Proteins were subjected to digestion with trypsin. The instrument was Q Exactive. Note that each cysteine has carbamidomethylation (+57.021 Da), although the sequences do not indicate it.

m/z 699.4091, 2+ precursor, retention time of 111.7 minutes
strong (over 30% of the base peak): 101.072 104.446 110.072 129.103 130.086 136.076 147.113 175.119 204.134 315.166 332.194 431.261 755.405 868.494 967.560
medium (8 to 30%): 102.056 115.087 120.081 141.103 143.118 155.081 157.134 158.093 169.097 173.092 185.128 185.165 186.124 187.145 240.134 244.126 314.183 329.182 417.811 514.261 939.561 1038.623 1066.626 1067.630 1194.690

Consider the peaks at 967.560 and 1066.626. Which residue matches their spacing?
The step is 99.066; valine (V) has residue mass 99.068 and matches it.

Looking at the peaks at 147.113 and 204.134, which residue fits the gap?
Delta = 57.021; match: glycine (G) (residue mass 57.021).

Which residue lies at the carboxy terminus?
The residue is lysine (K).

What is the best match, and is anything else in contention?
LREDQLLVVQGK 99%

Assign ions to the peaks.
101.072,imm(Q)
102.056,imm(E)
129.103,y1-H2O
130.086,y1-NH3
147.113,y1
186.124,y2-H2O
204.134,y2
314.183,y3-H2O
315.166,y3-NH3
332.194,y3
431.261,y4
514.261,b4
755.405,b6
868.494,b7
939.561,a8
967.560,b8
1066.626,b9
1067.630,b9 13C
1194.690,b10

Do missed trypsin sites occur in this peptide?
1 missed, following R2.

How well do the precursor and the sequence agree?
We calculate m/z 699.4092, so the error is -0.1 ppm.

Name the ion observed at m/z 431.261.
m/z 431.261 corresponds to y4, i.e. the last 4 residues (VQGK), charge 1+.

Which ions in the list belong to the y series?
y1, y2, y3 and y4.